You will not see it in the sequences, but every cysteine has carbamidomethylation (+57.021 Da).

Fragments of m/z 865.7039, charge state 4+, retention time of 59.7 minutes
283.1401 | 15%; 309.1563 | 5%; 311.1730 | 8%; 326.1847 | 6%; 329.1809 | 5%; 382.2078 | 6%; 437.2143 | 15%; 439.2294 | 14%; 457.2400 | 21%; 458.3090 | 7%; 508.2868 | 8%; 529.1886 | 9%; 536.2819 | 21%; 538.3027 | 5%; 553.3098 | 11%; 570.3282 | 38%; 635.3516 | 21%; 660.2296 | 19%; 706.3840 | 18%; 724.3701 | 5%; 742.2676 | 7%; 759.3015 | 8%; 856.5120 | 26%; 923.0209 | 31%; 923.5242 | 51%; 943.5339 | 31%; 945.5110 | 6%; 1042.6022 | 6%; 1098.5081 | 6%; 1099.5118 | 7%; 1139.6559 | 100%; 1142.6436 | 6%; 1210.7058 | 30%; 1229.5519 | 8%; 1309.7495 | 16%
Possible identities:
1) NLTQIPDSDNMVVTSPGPGQVVAPVSGNNLGILR (prob. 0.90)
Modified residues: none; Molecular formula: C148H247N43O50S; Calculated mass: 3458.7828 Da; Error: +1.1 ppm; Share of listed intensity explained: 83%; Bond coverage: 13 of 33; Species: Mus musculus
Identified fragments:
* 283.14 = int(PGQ)
* 309.16 = int(PGPG)
* 311.17 = b(3)-H2O
* 329.18 = b(3)
* 382.21 = int(PGQV)
* 437.21 = int(PGPGQ)
* 439.23 = b(4)-H2O
* 457.24 = b(4)
* 458.31 = y(4)
* 529.19 = int(PDSDN)
* 536.28 = int(PGPGQV)
* 570.33 = b(5)
* 660.23 = int(PDSDNM)
* 856.51 = y(8)
* 923.02 = y(19)^2
* 923.52 = y(19)^2 M+1
* 943.53 = y(9)
* 1042.60 = y(10)
* 1098.51 = b(10)
* 1099.51 = b(10) M+1
* 1139.66 = y(11)
* 1210.71 = y(12)
* 1229.55 = b(11)
* 1309.75 = y(13)

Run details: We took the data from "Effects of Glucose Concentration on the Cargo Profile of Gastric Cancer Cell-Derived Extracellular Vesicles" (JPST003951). Source species: Mus musculus. Recorded for this sample: strain: GAN-KP gastric cancer cells; material: extracellular vesicles from conditioned medium. Peptides were produced with trypsin as the protease. MS used: Q Exactive.